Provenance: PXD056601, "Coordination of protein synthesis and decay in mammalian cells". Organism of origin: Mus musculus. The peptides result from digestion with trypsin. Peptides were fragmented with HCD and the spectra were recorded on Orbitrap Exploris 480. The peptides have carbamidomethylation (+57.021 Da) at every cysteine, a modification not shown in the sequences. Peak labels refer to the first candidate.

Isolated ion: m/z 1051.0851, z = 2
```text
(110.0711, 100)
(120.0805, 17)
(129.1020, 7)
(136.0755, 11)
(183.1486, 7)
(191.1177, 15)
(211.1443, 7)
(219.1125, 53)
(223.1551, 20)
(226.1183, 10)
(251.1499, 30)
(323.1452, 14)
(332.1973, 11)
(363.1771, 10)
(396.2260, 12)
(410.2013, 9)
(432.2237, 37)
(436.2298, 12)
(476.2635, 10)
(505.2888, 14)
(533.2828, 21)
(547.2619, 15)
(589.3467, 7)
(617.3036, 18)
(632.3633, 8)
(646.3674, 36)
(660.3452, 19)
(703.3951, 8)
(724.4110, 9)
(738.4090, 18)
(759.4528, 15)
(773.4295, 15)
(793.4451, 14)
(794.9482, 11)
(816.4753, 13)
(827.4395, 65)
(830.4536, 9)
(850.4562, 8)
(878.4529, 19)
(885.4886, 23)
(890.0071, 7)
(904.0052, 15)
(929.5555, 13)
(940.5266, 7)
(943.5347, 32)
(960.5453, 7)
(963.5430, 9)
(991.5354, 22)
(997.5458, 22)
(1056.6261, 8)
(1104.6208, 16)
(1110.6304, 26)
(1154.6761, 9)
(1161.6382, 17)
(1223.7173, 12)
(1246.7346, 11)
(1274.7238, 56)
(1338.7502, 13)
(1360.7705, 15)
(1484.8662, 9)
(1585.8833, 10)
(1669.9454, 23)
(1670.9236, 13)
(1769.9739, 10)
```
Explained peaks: [(110.0711, "H immonium"), (120.0805, "F immonium"), (136.0755, "Y immonium"), (183.1486, "int LP-CO"), (191.1177, "a2"), (211.1443, "int LP"), (219.1125, "b2"), (223.1551, "int HI-CO"), (226.1183, "int PQ"), (251.1499, "int HI"), (323.1452, "int GQH"), (332.1973, "b3"), (363.1771, "int PQH"), (396.2260, "int PIGQ"), (410.2013, "int PSPQ"), (432.2237, "y3"), (436.2298, "int IGQH"), (476.2635, "int PQHI"), (533.2828, "int PIGQH"), (547.2619, "int PSPQH"), (589.3467, "int PQHIL"), (617.3036, "y5"), (646.3674, "int PQHILG"), (660.3452, "int PSPQHI"), (793.4451, "y14(2+)"), (827.4395, "y7"), (850.4562, "a8"), (878.4529, "b8"), (885.4886, "y16(2+)"), (904.0052, "b17(2+)"), (940.5266, "y8"), (960.5453, "b18(2+)"), (963.5430, "a9"), (991.5354, "b9"), (997.5458, "y9"), (1104.6208, "b10"), (1110.6304, "y10"), (1161.6382, "b11"), (1223.7173, "y11"), (1246.7346, "a12"), (1274.7238, "b12"), (1360.7705, "y12"), (1484.8662, "b14"), (1585.8833, "y14"), (1669.9454, "b16"), (1769.9739, "y16")]
Sequence: FALPSPQHILGLPIGQHIY
Estimated probability: 99%
PTMs: none
Theoretical neutral mass: 2100.1520 Da
Precursor mass error: +1.7 ppm
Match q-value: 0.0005
Protein: NADH-cytochrome b5 reductase 3 (Cyb5r3, Q9DCN2)
Position in protein: 62-80
Precursor neutral mass: 2100.156 Da
Specificity: one end was not made by the enzyme
Order not shown by the fragments: F1-A2, P4-S5, P6-Q7, P13-I14, G15-Q16